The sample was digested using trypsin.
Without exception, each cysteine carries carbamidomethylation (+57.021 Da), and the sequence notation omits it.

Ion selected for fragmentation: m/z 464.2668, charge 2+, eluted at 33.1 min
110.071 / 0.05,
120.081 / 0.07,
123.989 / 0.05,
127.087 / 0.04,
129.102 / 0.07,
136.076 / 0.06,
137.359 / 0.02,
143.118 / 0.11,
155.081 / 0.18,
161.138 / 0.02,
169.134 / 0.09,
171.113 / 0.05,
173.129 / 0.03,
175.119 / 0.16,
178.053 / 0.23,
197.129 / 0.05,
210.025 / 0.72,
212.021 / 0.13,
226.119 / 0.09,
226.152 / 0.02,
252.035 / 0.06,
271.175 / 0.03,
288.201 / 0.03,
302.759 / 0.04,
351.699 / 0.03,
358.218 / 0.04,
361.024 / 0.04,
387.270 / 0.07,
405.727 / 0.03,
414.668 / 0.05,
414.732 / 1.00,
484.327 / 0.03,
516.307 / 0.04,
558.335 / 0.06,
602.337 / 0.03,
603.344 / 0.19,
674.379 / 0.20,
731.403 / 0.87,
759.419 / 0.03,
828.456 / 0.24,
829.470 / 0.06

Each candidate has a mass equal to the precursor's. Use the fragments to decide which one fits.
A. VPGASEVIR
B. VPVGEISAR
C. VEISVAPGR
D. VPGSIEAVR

Option: A; peptide: VPGASEVIR. Matching b and y ions: 10 for A, 5 for B, 3 for C and 6 for D.

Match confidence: almost certain, 99%
Fragment ions: int. PG-CO = 127.09; int. PG = 155.08; a(2) = 169.13; y(1) = 175.12; b(2) = 197.13; int. PGA = 226.12; a(3) = 226.15; y(2)-NH3 = 271.18; y(2) = 288.20; y(3) = 387.27; y(8)-H2O(2+) = 405.73; y(8)(2+) = 414.73; y(4) = 516.31; y(5) = 603.34; y(6) = 674.38; y(7) = 731.40; y(8) = 828.46